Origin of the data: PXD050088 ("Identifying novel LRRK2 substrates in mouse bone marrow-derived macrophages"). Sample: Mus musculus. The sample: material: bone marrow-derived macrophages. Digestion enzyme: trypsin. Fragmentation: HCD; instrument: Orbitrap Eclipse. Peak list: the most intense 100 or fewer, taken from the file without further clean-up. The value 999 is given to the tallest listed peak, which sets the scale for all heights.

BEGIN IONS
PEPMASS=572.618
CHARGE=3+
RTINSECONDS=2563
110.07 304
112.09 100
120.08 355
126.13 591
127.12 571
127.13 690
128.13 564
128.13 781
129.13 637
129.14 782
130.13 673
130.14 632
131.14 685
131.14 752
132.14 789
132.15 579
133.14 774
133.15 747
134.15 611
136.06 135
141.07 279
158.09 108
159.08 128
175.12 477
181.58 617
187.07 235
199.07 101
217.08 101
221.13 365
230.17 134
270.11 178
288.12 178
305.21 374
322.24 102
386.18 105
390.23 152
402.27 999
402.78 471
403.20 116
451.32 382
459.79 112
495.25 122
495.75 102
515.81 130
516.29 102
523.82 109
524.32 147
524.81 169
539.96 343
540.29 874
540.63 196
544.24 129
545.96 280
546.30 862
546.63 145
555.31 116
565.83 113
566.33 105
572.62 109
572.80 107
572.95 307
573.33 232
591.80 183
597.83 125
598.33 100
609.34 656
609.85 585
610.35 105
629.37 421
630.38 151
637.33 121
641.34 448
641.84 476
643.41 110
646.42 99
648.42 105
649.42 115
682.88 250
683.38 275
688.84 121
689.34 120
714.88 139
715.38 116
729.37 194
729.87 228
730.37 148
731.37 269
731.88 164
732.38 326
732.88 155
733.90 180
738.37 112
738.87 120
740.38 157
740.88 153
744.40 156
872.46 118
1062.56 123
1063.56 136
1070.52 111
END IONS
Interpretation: (tmtpro)-SRS(ph)EQDLLNNR (probable)
Modified residues: a TMTpro tag on the N-terminus and phosphorylation on S3 | Formula: C60[13C]7H116N21[15N]2O27P | Monoisotopic mass: 1714.8324 Da | Cleavages seen: 6 of 10 | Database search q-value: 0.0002 | Order not shown by the fragments: S1-E4
Peak identities: 175.12 [y1], 403.20 [y3], 516.29 [y4], 629.37 [y5], 744.40 [y6], 872.46 [y7], 544.24 [b6^2], 158.09 [y1-NH3], 386.18 [y3-NH3], 1070.52 [y9-H3PO4], 495.25 [b6-H3PO4^2], 539.96 [precursor-H3PO4^3], 572.62 [precursor^3], 112.09 [Imm-R-NH3], 305.21 [whole tag], 126.13 [tag reporter], 127.12 [tag reporter], 127.13 [tag reporter], 128.13 [tag reporter], 128.13 [tag reporter], 129.13 [tag reporter], 129.14 [tag reporter], 130.13 [tag reporter], 130.14 [tag reporter], 131.14 [tag reporter], 131.14 [tag reporter], 132.14 [tag reporter], 132.15 [tag reporter], 133.14 [tag reporter], 133.15 [tag reporter], 134.15 [tag reporter], 495.75 [b6-H3PO4^2+i], 630.38 [y5+i]